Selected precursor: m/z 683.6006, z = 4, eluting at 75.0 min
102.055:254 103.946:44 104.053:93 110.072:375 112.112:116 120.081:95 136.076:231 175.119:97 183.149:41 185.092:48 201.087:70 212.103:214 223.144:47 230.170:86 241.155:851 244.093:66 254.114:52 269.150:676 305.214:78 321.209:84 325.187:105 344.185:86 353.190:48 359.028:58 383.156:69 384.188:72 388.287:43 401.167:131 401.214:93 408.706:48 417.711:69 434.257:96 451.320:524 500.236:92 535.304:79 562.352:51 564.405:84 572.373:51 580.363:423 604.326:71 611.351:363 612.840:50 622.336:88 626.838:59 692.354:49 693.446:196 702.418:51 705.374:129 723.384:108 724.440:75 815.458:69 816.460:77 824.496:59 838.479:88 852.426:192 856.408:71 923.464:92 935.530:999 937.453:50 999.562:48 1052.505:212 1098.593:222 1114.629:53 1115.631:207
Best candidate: [+304.2071]-ETSTEAEPSSEVLNEMIEK[+304.2071] (prob. 99%)
Theoretical neutral mass: 2730.3767 Da
Error: -1.2 ppm
Bond coverage: 10 of 18
Residues whose order the peaks leave open: P8-M16
Peak labels:
imm(E): 102.055
imm(M): 104.053
cleaved tag: 305.214
internal EPSS: 401.167
b1: 434.257
y1: 451.320
internal PSSEV: 500.236
b2: 535.304
y2-18: 562.352
y2: 580.363
b3-18: 604.326
b3: 622.336
y3: 693.446
b4-18: 705.374
b4: 723.384
b5: 852.426
b6: 923.464
b7: 1052.505

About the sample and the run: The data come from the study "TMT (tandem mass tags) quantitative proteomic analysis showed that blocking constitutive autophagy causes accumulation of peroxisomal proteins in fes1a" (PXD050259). Taxonomy: Arabidopsis thaliana. Proteins were digested with trypsin. The instrument was Q Exactive HF, and the fragmentation method was HCD.